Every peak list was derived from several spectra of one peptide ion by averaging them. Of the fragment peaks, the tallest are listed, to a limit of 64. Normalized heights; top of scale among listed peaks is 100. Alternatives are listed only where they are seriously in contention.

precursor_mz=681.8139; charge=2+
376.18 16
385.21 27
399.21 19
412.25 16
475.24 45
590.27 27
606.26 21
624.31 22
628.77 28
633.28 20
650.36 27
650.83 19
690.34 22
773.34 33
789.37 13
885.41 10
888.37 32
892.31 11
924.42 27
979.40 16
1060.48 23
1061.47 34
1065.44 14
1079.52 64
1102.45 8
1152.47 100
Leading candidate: PISSEC(+57.02)VDVDNK (99%)
Molecular formula: C55H91N15O23S; Intensity explained: 46%; Stretches of unproven order: E5-V7, N11-K12
Annotated peaks: 376.18 -> y3; 385.21 -> b4; 475.24 -> y4; 590.27 -> y5; 633.28 -> y11(2+); 773.34 -> b7; 888.37 -> b8; 1065.44 -> y9; 1102.45 -> b10; 1152.47 -> y10

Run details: The sample was obtained from Zea mays. The peptide ions were fragmented by CID.